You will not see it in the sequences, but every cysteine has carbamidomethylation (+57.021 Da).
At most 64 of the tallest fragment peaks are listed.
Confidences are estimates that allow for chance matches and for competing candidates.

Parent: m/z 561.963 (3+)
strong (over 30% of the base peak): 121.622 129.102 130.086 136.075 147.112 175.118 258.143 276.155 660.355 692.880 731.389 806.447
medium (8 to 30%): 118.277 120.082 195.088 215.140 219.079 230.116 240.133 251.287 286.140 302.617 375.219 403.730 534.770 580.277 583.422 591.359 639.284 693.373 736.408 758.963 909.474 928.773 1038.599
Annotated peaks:
- 147.112: y1 +K
- 276.155: y2 +E
- 375.219: y3 +V
- 660.355: y6 +GDL
- 731.389: y7 +A
- 591.359: b6
- 806.447: b9 +SGA
- 403.730: b9(2+)
- 129.102: y1-18
- 130.086: y1-17
- 258.143: y2-18
- 286.140: int(GDL)
Peptide matches: {"LIHGGLSGAM[Oxidation]AGDLVEK": "90%"}
Calculated monoisotopic mass: 1682.8662 Da
Intensity explained: 50%
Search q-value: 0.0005
Organism: Aspergillus brasiliensis

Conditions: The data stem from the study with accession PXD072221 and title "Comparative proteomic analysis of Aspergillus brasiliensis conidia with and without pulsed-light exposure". Sample source (organism): Aspergillus brasiliensis CBS 101740. Experimental condition: strain: CBS 101740; material: conidia; treatment: untreated control; dose: 0 J/cm2. Digestion of the proteins employed trypsin. Measurements were performed with Q Exactive HF as the instrument.